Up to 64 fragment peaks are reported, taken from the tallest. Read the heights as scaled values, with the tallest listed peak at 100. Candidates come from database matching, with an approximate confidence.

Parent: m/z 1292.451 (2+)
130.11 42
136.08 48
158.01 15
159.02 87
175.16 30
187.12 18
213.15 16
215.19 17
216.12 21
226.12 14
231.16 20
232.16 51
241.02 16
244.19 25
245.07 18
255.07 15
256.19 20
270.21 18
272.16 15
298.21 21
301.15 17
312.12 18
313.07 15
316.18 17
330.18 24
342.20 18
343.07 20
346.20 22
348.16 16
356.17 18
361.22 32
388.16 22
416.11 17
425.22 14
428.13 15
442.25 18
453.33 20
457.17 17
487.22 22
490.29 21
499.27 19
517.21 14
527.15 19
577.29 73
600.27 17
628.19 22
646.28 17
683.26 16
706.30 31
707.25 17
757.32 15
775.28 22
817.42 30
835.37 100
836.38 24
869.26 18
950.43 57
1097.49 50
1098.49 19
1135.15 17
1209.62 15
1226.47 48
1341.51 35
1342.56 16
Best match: TEDGGWEWS[+79.9663]DDEFDEESEEGR, probability 99%
Chemical formula: C104H139N26O50P
Theoretical neutral mass: 2582.8871 Da
Explained intensity: 53%
Bond coverage: 15 of 20
Peak annotations: 835.37: y7 | 159.02: immonium W | 577.29: y5 | 950.43: y8 | 232.16: y2 | 1097.49: y9 | 1226.47: y10 | 1341.51: y11 | 361.22: y3 | 706.30: y6 | 175.16: y1 | 836.38: y7 isotope | 346.20: b3 | 628.19: b6-H2O | 775.28: b7 | 490.29: y4 | 231.16: b2 | 1098.49: y9 isotope | 442.25: b5-H2O | 707.25: y6 isotope | 215.19: y2-NH3 | 646.28: b6 | 213.15: b2-H2O | 1342.56: y11 isotope | 757.32: b7-H2O

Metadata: Sample species: Mus musculus. For these measurements the instrument was Orbitrap Fusion Lumos. Fragment m/z values are accurate only to about 0.5.